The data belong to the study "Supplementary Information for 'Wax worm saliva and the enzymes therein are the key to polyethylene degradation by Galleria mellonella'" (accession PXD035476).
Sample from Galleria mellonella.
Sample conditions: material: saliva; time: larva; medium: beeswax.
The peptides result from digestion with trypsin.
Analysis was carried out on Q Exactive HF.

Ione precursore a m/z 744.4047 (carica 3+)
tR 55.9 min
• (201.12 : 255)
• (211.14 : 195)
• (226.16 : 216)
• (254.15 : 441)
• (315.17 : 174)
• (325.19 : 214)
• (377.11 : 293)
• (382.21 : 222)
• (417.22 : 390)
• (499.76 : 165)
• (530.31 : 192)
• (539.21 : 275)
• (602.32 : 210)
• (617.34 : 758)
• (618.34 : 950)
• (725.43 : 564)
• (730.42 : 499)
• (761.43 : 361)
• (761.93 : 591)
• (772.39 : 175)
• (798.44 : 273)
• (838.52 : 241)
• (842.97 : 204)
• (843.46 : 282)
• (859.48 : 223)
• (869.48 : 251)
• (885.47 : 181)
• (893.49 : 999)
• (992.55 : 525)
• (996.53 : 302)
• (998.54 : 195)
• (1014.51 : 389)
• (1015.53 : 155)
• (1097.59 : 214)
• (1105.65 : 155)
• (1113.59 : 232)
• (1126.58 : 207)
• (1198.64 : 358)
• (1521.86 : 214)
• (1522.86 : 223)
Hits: {"SK[+57.0215]ELSPVAEQLVYLSLGNAR": 0.45, "SKE[+57.0215]LSPVAEQLVYLSLGNAR": 0.15, "[+57.0215]-SKELSPVAEQLVYLSLGNAR": 0.10, "something else": 0.30}
Positional isomers that this scan does not fully resolve.
Peak assignments (first sequence): 893.49: y8, 617.34: y6, 992.55: y9, 730.42: y7, 417.22: y4, 798.44: b7, 869.48: b8, 602.32: b5, 1126.58: b10, 530.31: y5, 499.76: b9++, 1105.65: y10